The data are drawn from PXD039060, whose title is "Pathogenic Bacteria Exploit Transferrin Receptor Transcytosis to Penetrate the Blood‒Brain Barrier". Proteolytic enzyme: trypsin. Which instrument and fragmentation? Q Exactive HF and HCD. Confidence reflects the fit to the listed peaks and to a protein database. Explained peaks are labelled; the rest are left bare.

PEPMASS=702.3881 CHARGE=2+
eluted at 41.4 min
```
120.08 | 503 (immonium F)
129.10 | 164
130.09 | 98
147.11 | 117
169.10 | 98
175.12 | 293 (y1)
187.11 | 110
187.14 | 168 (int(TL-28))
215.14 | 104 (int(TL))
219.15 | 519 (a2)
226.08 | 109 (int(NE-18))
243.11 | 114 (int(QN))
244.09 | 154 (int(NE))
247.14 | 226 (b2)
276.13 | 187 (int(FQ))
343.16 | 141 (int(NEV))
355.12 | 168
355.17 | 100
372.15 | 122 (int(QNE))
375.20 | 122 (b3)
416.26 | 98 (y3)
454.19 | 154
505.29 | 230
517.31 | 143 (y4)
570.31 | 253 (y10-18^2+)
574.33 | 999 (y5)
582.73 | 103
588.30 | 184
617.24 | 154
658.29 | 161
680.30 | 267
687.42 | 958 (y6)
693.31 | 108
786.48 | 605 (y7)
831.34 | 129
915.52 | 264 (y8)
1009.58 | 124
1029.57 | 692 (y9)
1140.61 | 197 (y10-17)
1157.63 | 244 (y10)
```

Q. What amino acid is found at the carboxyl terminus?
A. It is arginine (R).

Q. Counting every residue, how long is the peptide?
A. It contains 12 residues.

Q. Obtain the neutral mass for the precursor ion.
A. From (m/z − 1.00728) × 2 we get 1402.762 Da.

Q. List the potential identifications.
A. VFQNEVLGTLQR
Match probability: 0.99
Close rivals: none close

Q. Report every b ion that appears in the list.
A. b2 and b3.

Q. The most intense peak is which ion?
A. What appears at m/z 574.33 is y5, namely the last 5 residues (GTLQR), charge 1+.

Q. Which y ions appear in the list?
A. y1, y3, y4, y5, y6, y7, y8, y9 and y10.